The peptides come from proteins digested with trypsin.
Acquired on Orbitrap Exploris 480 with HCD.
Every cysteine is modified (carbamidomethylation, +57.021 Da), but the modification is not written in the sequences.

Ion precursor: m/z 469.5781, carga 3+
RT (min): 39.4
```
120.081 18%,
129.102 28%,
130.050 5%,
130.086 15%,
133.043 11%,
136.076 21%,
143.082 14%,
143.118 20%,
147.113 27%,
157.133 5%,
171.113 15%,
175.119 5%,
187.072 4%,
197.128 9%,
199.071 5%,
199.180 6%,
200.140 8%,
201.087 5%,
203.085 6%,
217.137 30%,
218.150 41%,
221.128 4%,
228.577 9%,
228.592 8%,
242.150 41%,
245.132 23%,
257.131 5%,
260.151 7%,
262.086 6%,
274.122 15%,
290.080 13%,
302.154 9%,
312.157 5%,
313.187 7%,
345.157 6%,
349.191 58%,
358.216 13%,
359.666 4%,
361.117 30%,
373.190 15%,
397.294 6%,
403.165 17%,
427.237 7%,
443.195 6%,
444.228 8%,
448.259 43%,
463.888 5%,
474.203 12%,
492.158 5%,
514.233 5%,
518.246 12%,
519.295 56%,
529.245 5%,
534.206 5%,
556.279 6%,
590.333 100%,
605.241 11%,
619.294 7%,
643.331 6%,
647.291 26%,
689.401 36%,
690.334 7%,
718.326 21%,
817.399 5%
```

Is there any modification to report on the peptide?
No reportable modification.

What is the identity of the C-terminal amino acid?
K, that is, lysine.

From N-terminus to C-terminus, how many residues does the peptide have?
Residue count: 13.

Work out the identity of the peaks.
y1-H2O (129.102) | y1-NH3 (130.086) | Imm-C(cam) (133.043) | int AA (143.082) | int AV-CO (143.118) | y1 (147.113) | int AV (171.113) | y2-H2O (200.140) | int EA (201.087) | int MA (203.085) | a2 (217.137) | y2 (218.150) | int AVA (242.150) | b2 (245.132) | y5^2+ (260.151) | int CE-CO (262.086) | int LC (274.122) | int CE (290.080) | int AVM (302.154) | int AVAA (313.187) | y3 (349.191) | b3 (358.216) | int CEA (361.117) | int AAVM (373.190) | int LCE (403.165) | y4 (448.259) | int LCEA (474.203) | b4 (518.246) | y5 (519.295) | y6 (590.333) | a5 (619.294) | b5 (647.291) | y7 (689.401) | a6 (690.334) | b6 (718.326) | b7 (817.399)

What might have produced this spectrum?
MLLCEAVAAVMAK (confidence 99%)